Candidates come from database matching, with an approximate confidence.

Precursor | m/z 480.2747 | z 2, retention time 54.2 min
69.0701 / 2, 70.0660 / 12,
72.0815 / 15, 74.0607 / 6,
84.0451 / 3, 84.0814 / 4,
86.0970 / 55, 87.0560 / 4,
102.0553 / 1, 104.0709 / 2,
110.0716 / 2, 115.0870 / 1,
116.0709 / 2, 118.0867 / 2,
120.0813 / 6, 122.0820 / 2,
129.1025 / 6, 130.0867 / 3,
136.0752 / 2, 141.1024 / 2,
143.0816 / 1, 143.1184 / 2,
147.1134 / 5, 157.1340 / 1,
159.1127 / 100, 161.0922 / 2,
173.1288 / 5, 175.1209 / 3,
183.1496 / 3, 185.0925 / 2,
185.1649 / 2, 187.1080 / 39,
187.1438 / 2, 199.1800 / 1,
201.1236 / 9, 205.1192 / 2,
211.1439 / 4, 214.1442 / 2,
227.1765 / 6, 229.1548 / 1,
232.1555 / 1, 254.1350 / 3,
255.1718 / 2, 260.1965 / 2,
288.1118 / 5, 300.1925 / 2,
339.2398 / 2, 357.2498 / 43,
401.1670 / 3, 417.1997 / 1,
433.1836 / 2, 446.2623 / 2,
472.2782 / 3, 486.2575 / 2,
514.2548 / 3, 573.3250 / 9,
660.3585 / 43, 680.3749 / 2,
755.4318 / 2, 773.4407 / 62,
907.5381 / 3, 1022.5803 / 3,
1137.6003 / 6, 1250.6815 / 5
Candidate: SVISTDPLK
Confidence: 99%
Chemical formula: C42H74N10O15 | Monoisotopic mass: 958.5335 Da | Precursor mass error: +1.4 ppm | Share of listed intensity explained: 82% | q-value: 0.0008 | From protein: Fanconi anemia group A protein (FANCA, O15360) | Position in protein: 309-317 | Taxon: Homo sapiens | Neutral mass: 958.535 Da | Stretches of unproven order: S1-V2
Peak assignments:
69.0701 / 2 (unassigned), 70.0660 / 12 (Imm-P),
72.0815 / 15 (Imm-V), 74.0607 / 6 (Imm-T),
84.0451 / 3 (unassigned), 84.0814 / 4 (Imm-K-NH3),
86.0970 / 55 (Imm-L/I), 87.0560 / 4 (unassigned),
102.0553 / 1 (unassigned), 104.0709 / 2 (unassigned),
110.0716 / 2 (unassigned), 115.0870 / 1 (unassigned),
116.0709 / 2 (unassigned), 118.0867 / 2 (unassigned),
120.0813 / 6 (unassigned), 122.0820 / 2 (unassigned),
129.1025 / 6 (y1-H2O+), 130.0867 / 3 (y1-NH3+),
136.0752 / 2 (unassigned), 141.1024 / 2 (unassigned),
143.0816 / 1 (unassigned), 143.1184 / 2 (unassigned),
147.1134 / 5 (y1+), 157.1340 / 1 (unassigned),
159.1127 / 100 (a2+), 161.0922 / 2 (unassigned),
173.1288 / 5 (IS-CO internal), 175.1209 / 3 (unassigned),
183.1496 / 3 (PL-CO internal), 185.0925 / 2 (unassigned),
185.1649 / 2 (unassigned), 187.1080 / 39 (b2+),
187.1438 / 2 (unassigned), 199.1800 / 1 (unassigned),
201.1236 / 9 (IS internal), 205.1192 / 2 (unassigned),
211.1439 / 4 (PL internal), 214.1442 / 2 (unassigned),
227.1765 / 6 (unassigned), 229.1548 / 1 (unassigned),
232.1555 / 1 (unassigned), 254.1350 / 3 (unassigned),
255.1718 / 2 (unassigned), 260.1965 / 2 (y2+),
288.1118 / 5 (unassigned), 300.1925 / 2 (b3+),
339.2398 / 2 (y3-H2O+), 357.2498 / 43 (y3+),
401.1670 / 3 (STDP internal), 417.1997 / 1 (ISTD internal),
433.1836 / 2 (unassigned), 446.2623 / 2 (unassigned),
472.2782 / 3 (y4+), 486.2575 / 2 (unassigned),
514.2548 / 3 (unassigned), 573.3250 / 9 (y5+),
660.3585 / 43 (y6+), 680.3749 / 2 (unassigned),
755.4318 / 2 (y7-H2O+), 773.4407 / 62 (y7+),
907.5381 / 3 (unassigned), 1022.5803 / 3 (unassigned),
1137.6003 / 6 (unassigned), 1250.6815 / 5 (unassigned)

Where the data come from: organism=Homo sapiens. Sample conditions: extract: MHC class I immunoprecipitated peptides. Protease treatment was omitted before the peptides were measured. The instrument used was orbitrap.